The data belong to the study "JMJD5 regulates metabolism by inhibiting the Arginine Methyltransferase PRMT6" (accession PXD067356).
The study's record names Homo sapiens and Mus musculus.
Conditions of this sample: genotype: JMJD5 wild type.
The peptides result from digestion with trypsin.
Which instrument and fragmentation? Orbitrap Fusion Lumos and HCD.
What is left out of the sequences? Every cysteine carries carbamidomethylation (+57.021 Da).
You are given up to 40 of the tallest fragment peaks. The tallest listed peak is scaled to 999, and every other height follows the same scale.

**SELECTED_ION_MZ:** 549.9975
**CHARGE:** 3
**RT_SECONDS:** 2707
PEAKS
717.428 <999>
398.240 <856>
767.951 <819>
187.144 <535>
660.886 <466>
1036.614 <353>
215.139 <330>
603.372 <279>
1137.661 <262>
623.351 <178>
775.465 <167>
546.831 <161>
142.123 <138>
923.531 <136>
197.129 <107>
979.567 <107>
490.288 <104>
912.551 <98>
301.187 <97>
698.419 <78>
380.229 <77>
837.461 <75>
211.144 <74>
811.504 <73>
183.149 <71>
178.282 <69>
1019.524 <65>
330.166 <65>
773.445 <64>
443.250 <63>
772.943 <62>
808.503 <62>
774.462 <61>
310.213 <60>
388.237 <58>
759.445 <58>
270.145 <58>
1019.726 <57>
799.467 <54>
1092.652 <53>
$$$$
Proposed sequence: ITLDLLSRIPQPPGK
Chance of being right: 99%
Lower-ranked matches: -
PTMs: none; Calculated monoisotopic mass: 1646.9719 Da; Explained intensity: 75%; Bond coverage: 10 of 14; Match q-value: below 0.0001; From protein: AF4/FMR2 family member 1 (AFF1, P51825); Position in protein: 765-779; Protein's organism: Homo sapiens; Stretches of unproven order: S7-R8, P10-Q11, P13-K15
Ions assigned:
183.149	IP-CO internal
187.144	a2
197.129	b2-H2O
211.144	IP internal
215.139	b2
301.187	y3
310.213	b3-H2O
330.166	TLD internal
380.229	y4-H2O
398.240	y4
443.250	b4
490.288	y9 2+
546.831	y10 2+
603.372	y11 2+
623.351	y6
660.886	y12 2+
717.428	y13 2+
759.445	y14-NH3 2+
767.951	y14 2+
912.551	b8
979.567	y9
1092.652	y10